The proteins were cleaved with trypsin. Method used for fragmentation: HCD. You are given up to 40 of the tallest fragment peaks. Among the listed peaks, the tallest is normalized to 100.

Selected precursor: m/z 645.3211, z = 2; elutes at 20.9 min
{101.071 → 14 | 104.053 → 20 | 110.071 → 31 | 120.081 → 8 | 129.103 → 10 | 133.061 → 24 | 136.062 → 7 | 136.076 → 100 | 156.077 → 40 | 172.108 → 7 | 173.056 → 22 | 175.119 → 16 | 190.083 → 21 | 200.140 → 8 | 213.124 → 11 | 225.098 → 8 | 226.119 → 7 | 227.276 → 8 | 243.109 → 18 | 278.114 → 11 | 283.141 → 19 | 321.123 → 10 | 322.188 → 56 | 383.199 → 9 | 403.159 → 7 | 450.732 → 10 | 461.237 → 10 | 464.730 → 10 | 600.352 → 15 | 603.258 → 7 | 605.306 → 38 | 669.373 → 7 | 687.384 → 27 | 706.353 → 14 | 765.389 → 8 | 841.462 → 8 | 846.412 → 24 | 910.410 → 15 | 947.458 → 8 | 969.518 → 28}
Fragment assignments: 133.061 = y1; 190.083 = y2; 321.123 = y3; 603.258 = y6; 600.352 = b5; 687.384 = b6; 841.462 = b8; 969.518 = b9; 173.056 = y2-NH3; 669.373 = b6-H2O; 283.141 = int. PGQ; 101.071 = immonium Q; 104.053 = immonium M; 120.081 = immonium F
Top hit: KPQFVSPGQMGN
Certainty: 99%
Matched intensity: 32% | Observed mass: 1288.628 Da | Order taken from the database: K1-V5, P7-G8